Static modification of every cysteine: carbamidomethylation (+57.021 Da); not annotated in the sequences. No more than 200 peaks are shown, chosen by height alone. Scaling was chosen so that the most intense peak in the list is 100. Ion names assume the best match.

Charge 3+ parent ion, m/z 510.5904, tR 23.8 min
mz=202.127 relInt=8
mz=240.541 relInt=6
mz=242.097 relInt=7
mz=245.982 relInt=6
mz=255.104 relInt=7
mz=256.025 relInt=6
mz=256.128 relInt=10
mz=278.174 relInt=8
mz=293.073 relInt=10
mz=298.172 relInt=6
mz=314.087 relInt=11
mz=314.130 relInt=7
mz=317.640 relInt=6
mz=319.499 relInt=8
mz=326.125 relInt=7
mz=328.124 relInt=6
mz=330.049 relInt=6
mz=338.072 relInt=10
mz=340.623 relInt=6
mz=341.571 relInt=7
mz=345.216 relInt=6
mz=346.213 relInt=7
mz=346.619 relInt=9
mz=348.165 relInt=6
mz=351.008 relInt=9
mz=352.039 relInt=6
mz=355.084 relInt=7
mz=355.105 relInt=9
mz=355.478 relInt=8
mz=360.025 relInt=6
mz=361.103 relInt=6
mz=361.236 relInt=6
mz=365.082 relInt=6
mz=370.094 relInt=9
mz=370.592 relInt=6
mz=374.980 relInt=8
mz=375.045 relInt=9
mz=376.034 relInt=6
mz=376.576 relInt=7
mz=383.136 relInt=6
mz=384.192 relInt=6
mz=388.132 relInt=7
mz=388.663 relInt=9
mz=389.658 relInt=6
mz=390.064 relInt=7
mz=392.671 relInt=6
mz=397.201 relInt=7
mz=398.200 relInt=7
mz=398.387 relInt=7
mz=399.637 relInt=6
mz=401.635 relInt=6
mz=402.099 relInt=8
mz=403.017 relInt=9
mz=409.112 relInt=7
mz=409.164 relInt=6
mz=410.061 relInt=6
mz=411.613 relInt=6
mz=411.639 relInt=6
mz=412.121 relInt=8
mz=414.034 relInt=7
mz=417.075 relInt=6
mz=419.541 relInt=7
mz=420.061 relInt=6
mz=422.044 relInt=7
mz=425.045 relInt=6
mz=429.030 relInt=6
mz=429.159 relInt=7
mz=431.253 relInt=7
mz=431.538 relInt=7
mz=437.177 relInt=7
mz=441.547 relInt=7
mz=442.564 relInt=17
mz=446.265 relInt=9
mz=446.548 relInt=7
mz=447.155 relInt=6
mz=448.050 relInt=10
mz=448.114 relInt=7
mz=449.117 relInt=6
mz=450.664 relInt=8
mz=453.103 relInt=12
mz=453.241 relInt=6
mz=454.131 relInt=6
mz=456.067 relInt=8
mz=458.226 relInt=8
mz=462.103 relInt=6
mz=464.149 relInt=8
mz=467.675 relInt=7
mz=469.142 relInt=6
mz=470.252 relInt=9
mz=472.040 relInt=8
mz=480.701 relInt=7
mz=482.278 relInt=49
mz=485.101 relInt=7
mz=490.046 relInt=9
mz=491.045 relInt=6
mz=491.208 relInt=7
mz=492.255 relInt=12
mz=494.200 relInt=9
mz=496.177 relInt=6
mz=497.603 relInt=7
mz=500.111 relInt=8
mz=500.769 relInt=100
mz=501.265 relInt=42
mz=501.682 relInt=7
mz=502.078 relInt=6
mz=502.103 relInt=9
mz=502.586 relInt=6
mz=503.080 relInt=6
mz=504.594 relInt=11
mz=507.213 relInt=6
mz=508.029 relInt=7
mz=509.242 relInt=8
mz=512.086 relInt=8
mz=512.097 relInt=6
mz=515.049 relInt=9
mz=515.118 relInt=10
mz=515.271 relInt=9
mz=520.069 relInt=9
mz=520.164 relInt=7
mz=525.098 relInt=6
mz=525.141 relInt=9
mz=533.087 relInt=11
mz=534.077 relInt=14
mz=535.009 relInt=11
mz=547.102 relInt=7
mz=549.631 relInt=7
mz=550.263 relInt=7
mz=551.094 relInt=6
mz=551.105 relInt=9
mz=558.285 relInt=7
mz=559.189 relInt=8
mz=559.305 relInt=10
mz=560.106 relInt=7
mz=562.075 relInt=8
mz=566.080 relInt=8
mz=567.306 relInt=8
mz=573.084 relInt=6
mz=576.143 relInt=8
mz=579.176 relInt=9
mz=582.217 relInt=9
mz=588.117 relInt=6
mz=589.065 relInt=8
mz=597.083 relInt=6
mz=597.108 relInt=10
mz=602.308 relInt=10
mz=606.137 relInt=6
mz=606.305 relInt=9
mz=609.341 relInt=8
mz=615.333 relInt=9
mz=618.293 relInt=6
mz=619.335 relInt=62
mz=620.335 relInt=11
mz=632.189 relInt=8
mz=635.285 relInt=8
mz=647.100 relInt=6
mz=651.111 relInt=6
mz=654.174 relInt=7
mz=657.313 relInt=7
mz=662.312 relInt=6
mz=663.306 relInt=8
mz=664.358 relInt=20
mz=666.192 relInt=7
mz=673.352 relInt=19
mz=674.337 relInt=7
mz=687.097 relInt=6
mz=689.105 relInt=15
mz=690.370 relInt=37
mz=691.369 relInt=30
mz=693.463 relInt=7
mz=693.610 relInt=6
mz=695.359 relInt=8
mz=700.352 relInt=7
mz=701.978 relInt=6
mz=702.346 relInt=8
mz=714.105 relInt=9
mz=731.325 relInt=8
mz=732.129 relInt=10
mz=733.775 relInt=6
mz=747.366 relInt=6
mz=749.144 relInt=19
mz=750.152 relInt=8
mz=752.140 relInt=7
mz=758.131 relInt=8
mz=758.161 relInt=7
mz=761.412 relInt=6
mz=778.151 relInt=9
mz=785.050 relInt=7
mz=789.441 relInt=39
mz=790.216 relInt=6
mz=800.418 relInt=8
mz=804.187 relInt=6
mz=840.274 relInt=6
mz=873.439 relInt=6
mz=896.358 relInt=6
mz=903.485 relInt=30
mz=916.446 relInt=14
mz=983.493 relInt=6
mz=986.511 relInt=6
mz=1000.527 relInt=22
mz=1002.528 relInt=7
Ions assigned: y9(2+) (500.769) | y5 (619.335) | y4 (482.278) | y7 (789.441) | y6 (690.370) | y6 13C (691.369) | y8 (903.485) | y9 (1000.527) | y12(2+) (664.358) | y6-17 (673.352) | y9-17(2+) (492.255) | y5 13C (620.335) | precursor-18(3+) (504.594) | y5-17 (602.308) | y11-17(2+) (606.305) | y10(2+) (558.285) | b4-18 (397.201) | y3 (345.216) | y9-17 (983.493)
First choice: DSVLDPNVAHHLGR 0.99
Mods: none | Molecular formula: C65H104N22O21 | Monoisotopic mass: 1528.7746 Da | Precursor error: -16.5 ppm | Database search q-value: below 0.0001 | Residues the ladder does not order: D1-S2, V3-L4, L12-R14

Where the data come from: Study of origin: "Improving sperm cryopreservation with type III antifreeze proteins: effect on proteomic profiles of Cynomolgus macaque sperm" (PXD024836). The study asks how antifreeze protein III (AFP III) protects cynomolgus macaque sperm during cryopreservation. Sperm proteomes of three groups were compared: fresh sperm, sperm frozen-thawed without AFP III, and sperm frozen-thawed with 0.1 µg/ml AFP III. Experimental condition: organism: Macaca fascicularis; material: sperm. Proteins were subjected to digestion with trypsin. The instrument used was timsTOF Pro.